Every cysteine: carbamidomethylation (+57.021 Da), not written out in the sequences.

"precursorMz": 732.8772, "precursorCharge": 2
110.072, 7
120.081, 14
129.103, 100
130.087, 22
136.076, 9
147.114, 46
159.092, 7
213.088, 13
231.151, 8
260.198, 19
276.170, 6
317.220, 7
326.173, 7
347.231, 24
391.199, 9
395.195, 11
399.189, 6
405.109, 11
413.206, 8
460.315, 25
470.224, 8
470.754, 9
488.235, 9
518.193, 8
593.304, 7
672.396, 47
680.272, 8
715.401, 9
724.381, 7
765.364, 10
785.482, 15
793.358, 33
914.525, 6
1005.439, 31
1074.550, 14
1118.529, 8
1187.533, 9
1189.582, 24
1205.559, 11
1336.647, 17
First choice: KFDCELPDISLK
Confidence: confident, 99%
Not ruled out: none close
PTMs: only the fixed ones
Molecular formula: C65H105N15O21S
Mass error: +4.7 ppm
Protein: RB1-inducible coiled-coil protein 1 (RB1CC1, Q8TDY2)
Residues: 569-580
Species: Homo sapiens
Neutral mass: 1463.740 Da
Assigned peaks:
147.114 y1 +K
260.198 y2 +L
347.231 y3 +S
460.315 y4 +I
672.396 y6 +PD
785.482 y7 +L
914.525 y8 +E
1074.550 y9 +C
1189.582 y10 +D
1336.647 y11 +F
276.170 b2 +KF
391.199 b3 +D
680.272 b5 +CE
793.358 b6 +L
1005.439 b8 +PD
1118.529 b9 +I
1205.559 b10 +S
129.103 y1-H2O
130.087 y1-NH3
765.364 a6
213.088 PD internal
326.173 LPD internal
405.109 DCE internal
413.206 PDIS internal
518.193 DCEL internal
120.081 immonium F

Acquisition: Material from Homo sapiens was analysed. The sample: strain: 293T; material: cell lysate; genotype: FLAG-DDHD2 overexpression; treatment: oleic acid; extract: anti-FLAG immunoprecipitation. The digesting enzyme was trypsin. Instrument = Orbitrap Fusion Lumos; fragmentation = HCD.